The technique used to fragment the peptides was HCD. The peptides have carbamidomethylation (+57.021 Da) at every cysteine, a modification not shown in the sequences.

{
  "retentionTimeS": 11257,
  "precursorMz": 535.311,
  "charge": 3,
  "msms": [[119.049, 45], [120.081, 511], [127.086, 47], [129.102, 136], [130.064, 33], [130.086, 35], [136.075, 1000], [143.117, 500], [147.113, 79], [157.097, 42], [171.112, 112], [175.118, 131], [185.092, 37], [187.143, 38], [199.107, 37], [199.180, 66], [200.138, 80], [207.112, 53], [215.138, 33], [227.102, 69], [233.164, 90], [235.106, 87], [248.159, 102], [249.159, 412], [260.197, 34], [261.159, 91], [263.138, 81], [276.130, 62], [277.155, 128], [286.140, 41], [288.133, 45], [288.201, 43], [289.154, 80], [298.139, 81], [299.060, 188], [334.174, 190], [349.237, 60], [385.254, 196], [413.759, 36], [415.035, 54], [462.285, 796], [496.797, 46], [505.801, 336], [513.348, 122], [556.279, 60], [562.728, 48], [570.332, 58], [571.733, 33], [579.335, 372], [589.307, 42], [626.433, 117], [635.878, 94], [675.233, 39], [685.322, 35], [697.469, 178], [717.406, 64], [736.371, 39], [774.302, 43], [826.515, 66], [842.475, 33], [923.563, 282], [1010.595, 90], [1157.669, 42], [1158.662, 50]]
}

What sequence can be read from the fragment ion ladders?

Given a precursor m/z of 535.311 and a charge of 3+, the neutral mass equals 1602.911 Da.

y series | from C-terminus | start H2O + H+ (19.018):
y1 175.118: +156.100 = R
y2 288.201: +113.083 = L/I
y3 385.254: +97.053 = P
y4 513.348: +128.094 = K
y5 626.433: +113.085 = L/I
y6 697.469: +71.036 = A
y7 826.515: +129.046 = E
y8 923.563: +97.048 = P
y9 1010.595: +87.032 = S
y10 1157.669: +147.074 = F
MH+ exceeds the last y ion by 446.25, corresponding to an unassigned stretch

Starting from a proton (1.007), the b series reads from the N-terminus:
b2 171.112: +170.105 = a gap (could be A + V, or G + L/I, in either order)
b3 334.174: +163.062 = Y

Joining the ladders at b 334.174 and y 1157.669: 113.08 = L/I

Together the steps give <gap 170.105>YLFSPEALKPLR, with each open stretch written as its mass. L stands for leucine or isoleucine, which have the same mass.

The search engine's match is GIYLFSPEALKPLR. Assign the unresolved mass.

The gap of 170.105 is GI, calculated 170.106.
Peptide mass: 1602.913 Da (calculated).

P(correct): 99%
Annotated peaks: imm F = 120.081 | imm Y = 136.075 | a2 = 143.117 | internal SP-CO = 157.097 | b2 = 171.112 | y1 = 175.118 | internal SP = 185.092 | internal PE-CO = 199.107 | internal FS-CO = 207.112 | internal PE = 227.102 | internal LF-CO = 233.164 | internal FS = 235.106 | internal IY-CO = 249.159 | internal LF = 261.159 | internal IY = 277.155 | y2 = 288.201 | internal PEA = 298.139 | b3 = 334.174 | y6^2+ = 349.237 | y3 = 385.254 | y7^2+ = 413.759 | y8^2+ = 462.285 | y9-H2O^2+ = 496.797 | y9^2+ = 505.801 | y4 = 513.348 | y10-H2O^2+ = 570.332 | y10^2+ = 579.335 | y5 = 626.433 | y11^2+ = 635.878 | y6 = 697.469 | y12^2+ = 717.406 | y7 = 826.515 | y8 = 923.563 | y9 = 1010.595 | y10 = 1157.669